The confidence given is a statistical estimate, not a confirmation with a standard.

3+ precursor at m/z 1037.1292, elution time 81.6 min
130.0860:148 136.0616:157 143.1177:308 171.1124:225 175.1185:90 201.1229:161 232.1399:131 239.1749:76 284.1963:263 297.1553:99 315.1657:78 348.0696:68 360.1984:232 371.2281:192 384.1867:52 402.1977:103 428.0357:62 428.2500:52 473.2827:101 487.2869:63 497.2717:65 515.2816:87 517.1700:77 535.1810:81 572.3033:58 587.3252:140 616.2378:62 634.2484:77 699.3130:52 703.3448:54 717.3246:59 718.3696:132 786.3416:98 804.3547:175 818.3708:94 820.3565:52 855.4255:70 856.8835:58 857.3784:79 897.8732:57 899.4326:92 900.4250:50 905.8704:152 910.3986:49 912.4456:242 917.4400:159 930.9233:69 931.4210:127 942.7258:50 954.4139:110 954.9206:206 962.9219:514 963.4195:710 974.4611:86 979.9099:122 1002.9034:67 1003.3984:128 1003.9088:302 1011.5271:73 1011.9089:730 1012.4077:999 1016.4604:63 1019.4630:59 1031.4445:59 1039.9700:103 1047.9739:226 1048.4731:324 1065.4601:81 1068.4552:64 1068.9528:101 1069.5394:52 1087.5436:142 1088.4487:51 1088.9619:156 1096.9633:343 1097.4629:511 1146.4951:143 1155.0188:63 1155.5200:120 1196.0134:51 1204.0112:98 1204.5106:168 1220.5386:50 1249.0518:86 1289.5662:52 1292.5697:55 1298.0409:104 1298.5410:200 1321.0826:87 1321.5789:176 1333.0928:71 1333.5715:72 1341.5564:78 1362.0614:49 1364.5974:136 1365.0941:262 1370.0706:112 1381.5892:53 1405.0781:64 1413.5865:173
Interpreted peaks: 175.12 y1+ +R | 232.14 y2+ +G | 360.20 y4+ +GA | 473.28 y5+ +L | 587.33 y6+ +N | 718.37 y7+ +M | 855.43 y8+ +H | 912.45 y9+ +G | 905.87 y17++ | 1011.91 y19++ +PD | 1068.46 y20++ +L | 1096.96 y21++ +G | 1146.50 y22++ +V | 1204.01 y23++ +D | 1298.04 y25++ +GM | 1341.56 y26++ +S | 1370.07 y27++ +G | 1413.59 y28++ +S | 942.73 y28+++ | 171.11 b2+ +GL | 284.20 b3+ +I | 371.23 b4+ +S | 428.25 b5+ +G | 515.28 b6+ +S | 572.30 b7+ +G | 703.34 b8+ +M | 818.37 b9+ +D | 917.44 b10+ +V | 974.46 b11+ +G | 1087.54 b12+ +L | 856.88 y17-H3PO4++ | 962.92 y19-H3PO4++ | 979.91 y19-CH4SO++ | 1002.90 y19-H2O++ | 1003.40 y19-NH3++ | 1019.46 y20-H3PO4++ | 1047.97 y21-H3PO4++ | 1088.45 y21-NH3++ | 1155.02 y23-H3PO4++ | 1220.54 y24-H3PO4++ | 1249.05 y25-H3PO4++ | 1292.57 y26-H3PO4++ | 1321.08 y27-H3PO4++ | 1364.60 y28-H3PO4++ | 1381.59 y28-CH4SO++ | 1405.08 y28-NH3++ | 497.27 b6-H2O+ | 899.43 b10-H2O+ | 1069.54 b12-H2O+ | 143.12 a2+ | 487.29 a6+ | 1031.44 prec-NH3+++ | 201.12 internal IS | 857.38 y17-H3PO4++ isotope | 963.42 y19-H3PO4++ isotope | 1003.91 y19-NH3++ isotope | 1012.41 y19++ isotope | 1048.47 y21-H3PO4++ isotope | 1068.95 y20++ isotope | 1097.46 y21++ isotope | 1155.52 y23-H3PO4++ isotope | 1204.51 y23++ isotope | 1298.54 y25++ isotope | 1321.58 y27-H3PO4++ isotope | 1365.09 y28-H3PO4++ isotope
Ranked matches:
#1 GLISGSGMDVGLPDGQM[Oxidation]GNS[Phospho]EVGHMNLGAGR (confidence 0.99)
Elemental formula: C122H202N39O48PS3; Error: +6.2 ppm; Explained intensity: 79%; Cleavages seen: 20 of 30; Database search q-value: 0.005; Species: Pseudomonas aeruginosa; Measured neutral mass: 3108.366 Da; Order not shown by the fragments: G1-L2, P13-D14, G15-V22, G28-A29

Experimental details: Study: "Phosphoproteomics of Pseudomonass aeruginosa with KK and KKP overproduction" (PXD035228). The material is from Pseudomonas aeruginosa PAO1. Sample details: strain: PAO1; genotype: overexpression of pfkA-pfkB-pfpC (KKP) from pHERD20T; treatment: L-arabinose induction; medium: LB with ampicillin. Peptides were produced with trypsin as the protease. Spectra were acquired by HCD fragmentation; the instrument was Q Exactive HF.